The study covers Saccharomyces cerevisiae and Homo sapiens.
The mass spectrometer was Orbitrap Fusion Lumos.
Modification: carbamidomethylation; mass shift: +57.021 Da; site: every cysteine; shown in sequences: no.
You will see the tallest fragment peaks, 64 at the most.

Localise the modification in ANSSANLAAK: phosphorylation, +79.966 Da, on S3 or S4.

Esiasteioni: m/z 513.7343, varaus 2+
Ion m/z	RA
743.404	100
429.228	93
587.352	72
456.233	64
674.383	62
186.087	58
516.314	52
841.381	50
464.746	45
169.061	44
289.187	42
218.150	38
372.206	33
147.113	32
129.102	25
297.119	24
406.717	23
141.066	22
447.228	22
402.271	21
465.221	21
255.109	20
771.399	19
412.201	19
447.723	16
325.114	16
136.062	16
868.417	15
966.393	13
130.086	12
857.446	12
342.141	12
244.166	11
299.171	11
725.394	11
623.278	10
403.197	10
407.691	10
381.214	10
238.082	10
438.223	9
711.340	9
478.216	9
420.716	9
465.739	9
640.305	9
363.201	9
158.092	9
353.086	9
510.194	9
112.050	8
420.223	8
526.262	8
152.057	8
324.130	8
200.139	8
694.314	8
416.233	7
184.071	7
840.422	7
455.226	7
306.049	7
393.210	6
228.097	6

The modification is assigned to S3: ANS(+79.97)SANLAAK. When tested against b3 at 353.086 and y7 at 674.383, the placement at S3 holds and the placement at S4 does not.

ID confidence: confident, 98%
Assignments: 129.102 is y1-H2O, 130.086 is y1-NH3, 147.113 is y1, 158.092 is a2, 169.061 is b2-NH3, 186.087 is b2, 200.139 is y2-H2O, 218.150 is y2, 255.109 is b3-H3PO4, 289.187 is y3, 299.171 is int ANL, 342.141 is b4-H3PO4, 353.086 is b3, 372.206 is y8-H3PO4(2+), 402.271 is y4, 429.228 is y9-H3PO4(2+), 464.746 is prec-H3PO4(2+), 478.216 is y9(2+), 516.314 is y5, 587.352 is y6, 640.305 is b7-H3PO4, 674.383 is y7, 711.340 is b8-H3PO4, 743.404 is y8-H3PO4, 841.381 is y8, 857.446 is y9-H3PO4